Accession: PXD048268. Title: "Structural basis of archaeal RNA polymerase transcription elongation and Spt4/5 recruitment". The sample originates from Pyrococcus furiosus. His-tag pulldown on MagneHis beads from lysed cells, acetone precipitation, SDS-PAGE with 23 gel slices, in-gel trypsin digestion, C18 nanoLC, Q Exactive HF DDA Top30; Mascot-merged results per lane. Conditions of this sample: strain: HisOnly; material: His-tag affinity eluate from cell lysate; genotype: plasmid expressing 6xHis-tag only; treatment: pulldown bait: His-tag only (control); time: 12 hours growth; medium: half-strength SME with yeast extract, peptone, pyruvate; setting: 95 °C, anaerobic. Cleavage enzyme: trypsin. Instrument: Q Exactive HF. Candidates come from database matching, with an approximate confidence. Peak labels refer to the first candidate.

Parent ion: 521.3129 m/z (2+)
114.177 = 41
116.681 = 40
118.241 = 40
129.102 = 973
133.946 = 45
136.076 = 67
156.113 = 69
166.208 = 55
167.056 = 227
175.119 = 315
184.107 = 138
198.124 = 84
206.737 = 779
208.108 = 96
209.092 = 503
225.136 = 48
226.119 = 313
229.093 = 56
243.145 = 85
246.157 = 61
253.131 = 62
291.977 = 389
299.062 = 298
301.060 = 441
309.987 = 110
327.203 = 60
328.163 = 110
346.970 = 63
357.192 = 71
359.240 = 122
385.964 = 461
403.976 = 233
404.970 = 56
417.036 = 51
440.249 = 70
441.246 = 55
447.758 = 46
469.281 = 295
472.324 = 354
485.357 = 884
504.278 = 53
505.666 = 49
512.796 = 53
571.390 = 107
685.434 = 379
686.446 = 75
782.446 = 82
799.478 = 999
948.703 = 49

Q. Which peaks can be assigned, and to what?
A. 175.119 (y(1)), 225.136 (b(2)-H2O), 226.119 (b(2)-NH3), 243.145 (b(2)), 246.157 (y(2)), 327.203 (internal NVI), 328.163 (internal NNV), 357.192 (b(3)), 359.240 (y(3)), 441.246 (internal NNVI), 472.324 (y(4)), 512.796 (prec-NH3^2), 571.390 (y(5)), 685.434 (y(6)), 782.446 (y(7)-NH3), 799.478 (y(7))

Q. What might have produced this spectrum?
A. NKNNVILAR - 0.99

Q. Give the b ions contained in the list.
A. b2 and b3.

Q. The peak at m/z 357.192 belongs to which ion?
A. m/z 357.192 is assigned as b(3), that is, the first 3 residues (NKN), charge 1+.

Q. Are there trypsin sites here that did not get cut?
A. 1, located after K2.